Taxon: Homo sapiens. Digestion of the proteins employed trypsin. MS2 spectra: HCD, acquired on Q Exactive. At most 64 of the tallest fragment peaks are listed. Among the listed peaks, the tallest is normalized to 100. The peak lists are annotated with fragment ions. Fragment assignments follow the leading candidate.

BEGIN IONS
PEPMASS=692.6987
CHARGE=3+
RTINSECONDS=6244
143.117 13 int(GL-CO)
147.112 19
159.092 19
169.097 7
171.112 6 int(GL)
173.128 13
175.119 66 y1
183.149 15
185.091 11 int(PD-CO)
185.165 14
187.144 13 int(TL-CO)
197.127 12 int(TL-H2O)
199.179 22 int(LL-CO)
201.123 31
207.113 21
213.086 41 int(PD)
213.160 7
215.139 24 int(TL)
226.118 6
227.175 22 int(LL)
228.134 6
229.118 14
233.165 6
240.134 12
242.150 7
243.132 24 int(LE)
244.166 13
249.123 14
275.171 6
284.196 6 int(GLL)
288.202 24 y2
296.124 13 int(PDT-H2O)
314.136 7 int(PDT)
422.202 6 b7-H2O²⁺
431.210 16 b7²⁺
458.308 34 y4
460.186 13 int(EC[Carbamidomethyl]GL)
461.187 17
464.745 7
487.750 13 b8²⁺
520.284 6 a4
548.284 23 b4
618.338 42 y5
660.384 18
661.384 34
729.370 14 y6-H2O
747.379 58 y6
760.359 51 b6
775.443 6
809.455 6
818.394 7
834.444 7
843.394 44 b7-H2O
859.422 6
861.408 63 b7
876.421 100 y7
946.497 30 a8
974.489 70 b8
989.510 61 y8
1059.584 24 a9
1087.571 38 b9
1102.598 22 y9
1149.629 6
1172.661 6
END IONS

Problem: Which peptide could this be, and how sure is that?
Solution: DRYLPDTLLLEEC[Carbamidomethyl]GLLR, high